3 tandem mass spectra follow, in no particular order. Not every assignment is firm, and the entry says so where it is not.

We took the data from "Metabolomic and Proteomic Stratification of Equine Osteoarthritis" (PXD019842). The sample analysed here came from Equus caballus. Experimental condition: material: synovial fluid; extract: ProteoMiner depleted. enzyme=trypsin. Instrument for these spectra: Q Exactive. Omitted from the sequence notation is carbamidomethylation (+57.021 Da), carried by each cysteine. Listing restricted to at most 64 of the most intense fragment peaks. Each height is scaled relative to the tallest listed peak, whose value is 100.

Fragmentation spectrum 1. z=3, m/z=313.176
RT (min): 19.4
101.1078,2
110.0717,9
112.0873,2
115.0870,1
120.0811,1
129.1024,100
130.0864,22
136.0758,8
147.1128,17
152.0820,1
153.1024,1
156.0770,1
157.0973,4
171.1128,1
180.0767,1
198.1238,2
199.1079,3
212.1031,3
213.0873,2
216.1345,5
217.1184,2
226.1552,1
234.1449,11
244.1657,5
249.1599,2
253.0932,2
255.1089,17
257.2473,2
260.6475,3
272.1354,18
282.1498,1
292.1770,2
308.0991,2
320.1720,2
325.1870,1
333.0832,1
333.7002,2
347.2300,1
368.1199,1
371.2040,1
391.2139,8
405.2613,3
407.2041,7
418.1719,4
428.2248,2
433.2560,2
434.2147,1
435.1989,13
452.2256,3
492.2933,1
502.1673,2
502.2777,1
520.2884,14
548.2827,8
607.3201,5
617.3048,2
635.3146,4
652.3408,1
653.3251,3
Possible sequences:
  GVDRYISK	firm
Modified residues: none; Matched intensity: 71%; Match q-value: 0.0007; Observed mass: 936.506 Da
Peak annotations:
* 147.1128 = y1 +K
* 234.1449 = y2 +S
* 347.2300 = y3 +I
* 333.7002 = y5 2+ +RY
* 391.2139 = y6 2+ +D
* 157.0973 = b2 +GV
* 428.2248 = b4 +DR
* 130.0864 = y1-NH3
* 216.1345 = y2-H2O
* 217.1184 = y2-NH3
* 325.1870 = y5-NH3 2+
* 129.1024 = a2
* 272.1354 = internal DR
* 292.1770 = internal RY-CO
* 320.1720 = internal RY
* 371.2040 = internal VDR
* 433.2560 = internal RYI
* 435.1989 = internal DRY
* 520.2884 = internal RYIS
* 548.2827 = internal DRYI
* 101.1078 = immonium K
* 112.0873 = immonium R-NH3
* 136.0758 = immonium Y

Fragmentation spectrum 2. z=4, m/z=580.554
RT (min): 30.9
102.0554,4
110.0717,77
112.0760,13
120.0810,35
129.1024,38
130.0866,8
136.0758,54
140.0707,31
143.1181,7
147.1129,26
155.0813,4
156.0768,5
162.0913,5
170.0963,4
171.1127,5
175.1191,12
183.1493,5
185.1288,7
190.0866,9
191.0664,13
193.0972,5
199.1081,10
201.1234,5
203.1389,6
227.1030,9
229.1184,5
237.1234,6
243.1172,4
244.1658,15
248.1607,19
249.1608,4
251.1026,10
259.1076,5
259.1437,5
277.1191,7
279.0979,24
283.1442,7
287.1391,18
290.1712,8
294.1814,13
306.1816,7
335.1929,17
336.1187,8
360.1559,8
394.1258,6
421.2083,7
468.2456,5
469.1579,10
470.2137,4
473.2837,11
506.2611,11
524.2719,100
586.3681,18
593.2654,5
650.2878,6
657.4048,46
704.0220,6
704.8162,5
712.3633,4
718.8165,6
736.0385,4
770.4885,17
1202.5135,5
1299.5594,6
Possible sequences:
  LPESERLPCSENHLALALNR	good
Modified residues: only the fixed ones; Matched intensity: 23%; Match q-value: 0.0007; Observed mass: 2318.187 Da
Peak annotations:
* 175.1191 = y1 +R
* 473.2837 = y4 +ALN
* 586.3681 = y5 +L
* 657.4048 = y6 +A
* 770.4885 = y7 +L
* 736.0385 = y19 3+
* 712.3633 = b6
* 183.1493 = a2
* 102.0554 = immonium E
* 110.0717 = immonium H

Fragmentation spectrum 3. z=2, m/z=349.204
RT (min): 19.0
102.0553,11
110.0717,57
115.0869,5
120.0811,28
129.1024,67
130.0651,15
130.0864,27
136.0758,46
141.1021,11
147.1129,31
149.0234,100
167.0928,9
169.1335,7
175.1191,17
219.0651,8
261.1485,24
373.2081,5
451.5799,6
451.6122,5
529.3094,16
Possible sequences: unassigned
Observed mass: 696.393 Da